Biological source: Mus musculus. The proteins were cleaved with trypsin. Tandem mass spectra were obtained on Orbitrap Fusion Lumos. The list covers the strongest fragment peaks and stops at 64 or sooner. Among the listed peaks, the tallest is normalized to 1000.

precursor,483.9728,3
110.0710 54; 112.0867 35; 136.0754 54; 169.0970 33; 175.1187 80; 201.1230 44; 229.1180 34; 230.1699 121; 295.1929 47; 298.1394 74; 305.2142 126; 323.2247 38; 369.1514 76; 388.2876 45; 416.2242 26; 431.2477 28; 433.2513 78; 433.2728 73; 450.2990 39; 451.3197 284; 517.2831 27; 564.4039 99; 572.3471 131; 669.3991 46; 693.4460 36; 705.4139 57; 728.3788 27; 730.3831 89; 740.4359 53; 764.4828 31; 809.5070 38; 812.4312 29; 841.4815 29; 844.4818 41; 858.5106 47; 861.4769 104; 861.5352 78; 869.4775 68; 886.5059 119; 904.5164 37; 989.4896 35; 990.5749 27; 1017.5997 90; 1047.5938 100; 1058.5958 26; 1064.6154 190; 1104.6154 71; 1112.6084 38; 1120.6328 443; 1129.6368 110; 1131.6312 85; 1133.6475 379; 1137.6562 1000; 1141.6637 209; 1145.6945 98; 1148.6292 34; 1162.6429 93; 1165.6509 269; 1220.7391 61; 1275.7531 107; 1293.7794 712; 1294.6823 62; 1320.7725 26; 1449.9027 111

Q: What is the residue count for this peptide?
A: Peptide length = 7 residues.

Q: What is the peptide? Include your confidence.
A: [TMTpro]-QRPAEIK[TMTpro] - secure

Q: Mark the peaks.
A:
112.0867: immonium R-NH3
295.1929: b2²⁺
305.2142: whole tag
433.2728: b1
451.3197: y1
564.4039: y2
572.3471: b2-NH3
669.3991: b3-NH3
693.4460: y3
740.4359: b4-NH3
764.4828: y4
858.5106: a5
861.5352: y5
869.4775: b5-NH3
886.5059: b5
1449.9027: prec

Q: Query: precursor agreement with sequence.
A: m/z calculated: 483.9726. Resulting error: +0.4 ppm.

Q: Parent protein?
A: Keratin, type I cytoskeletal 14 (KRT14, P02533, Homo sapiens), residues 154 to 160.

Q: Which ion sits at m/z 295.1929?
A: The identity of the m/z 295.1929 peak is b2²⁺: the first 2 residues (QR), charge 2+.

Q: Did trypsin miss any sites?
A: The peptide contains none.